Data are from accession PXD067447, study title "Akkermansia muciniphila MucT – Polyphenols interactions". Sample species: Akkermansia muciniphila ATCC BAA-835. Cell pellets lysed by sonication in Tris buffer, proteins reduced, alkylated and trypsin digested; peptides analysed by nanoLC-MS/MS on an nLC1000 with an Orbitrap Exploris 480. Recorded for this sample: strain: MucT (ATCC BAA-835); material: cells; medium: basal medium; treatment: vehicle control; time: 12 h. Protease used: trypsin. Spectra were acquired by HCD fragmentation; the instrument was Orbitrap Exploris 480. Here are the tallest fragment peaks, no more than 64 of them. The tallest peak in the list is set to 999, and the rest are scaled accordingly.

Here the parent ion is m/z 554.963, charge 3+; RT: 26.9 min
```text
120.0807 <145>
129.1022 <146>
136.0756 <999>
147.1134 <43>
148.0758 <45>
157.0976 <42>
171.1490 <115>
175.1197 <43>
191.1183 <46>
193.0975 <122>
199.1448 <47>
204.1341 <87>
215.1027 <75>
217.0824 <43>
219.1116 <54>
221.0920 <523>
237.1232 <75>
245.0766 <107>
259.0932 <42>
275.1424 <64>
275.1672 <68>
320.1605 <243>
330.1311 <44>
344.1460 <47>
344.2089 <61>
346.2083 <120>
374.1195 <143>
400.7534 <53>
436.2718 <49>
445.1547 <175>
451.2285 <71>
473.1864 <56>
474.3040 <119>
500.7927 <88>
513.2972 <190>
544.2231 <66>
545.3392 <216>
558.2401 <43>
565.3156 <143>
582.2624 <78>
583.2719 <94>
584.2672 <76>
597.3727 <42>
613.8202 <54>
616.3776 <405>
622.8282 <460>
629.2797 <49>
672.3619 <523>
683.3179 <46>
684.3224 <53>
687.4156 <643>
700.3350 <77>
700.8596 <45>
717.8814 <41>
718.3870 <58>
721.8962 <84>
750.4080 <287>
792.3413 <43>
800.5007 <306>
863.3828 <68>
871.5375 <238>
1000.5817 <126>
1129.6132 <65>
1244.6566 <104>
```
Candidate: YGVVDEEALAAAKAAGK (0.99)
PTMs: none
Molecular formula: C73H119N19O25
Monoisotopic mass: 1661.8625 Da
Matched intensity: 82%
Cleavages seen: 15 of 16
Taxon: Akkermansia muciniphila
Neutral mass: 1661.867 Da
Order not shown by the fragments: none
Matched peaks: y1 at 147.1134, y2 at 204.1341, y4 at 346.2083, y5 at 474.3040, y6 at 545.3392, y7 at 616.3776, y8 at 687.4156, y8++ at 344.2089, y9 at 800.5007, y9++ at 400.7534, y10 at 871.5375, y10++ at 436.2718, y11 at 1000.5817, y11++ at 500.7927, y12 at 1129.6132, y12++ at 565.3156, y13 at 1244.6566, y13++ at 622.8282, y14++ at 672.3619, y15++ at 721.8962, y16++ at 750.4080, b2 at 221.0920, b3 at 320.1605, b7 at 792.3413, b8 at 863.3828, y1-H2O at 129.1022, y13-H2O++ at 613.8202, a2 at 193.0975, internal GV at 157.0976, internal VV-CO at 171.1490, internal VV at 199.1448, internal VD at 215.1027, internal DE-CO at 217.0824, internal DE at 245.0766, internal EE at 259.0932, internal EEA at 330.1311, internal VDE at 344.1460, internal DEE at 374.1195, internal DEEA at 445.1547, internal VDEE at 473.1864, imm. Y at 136.0756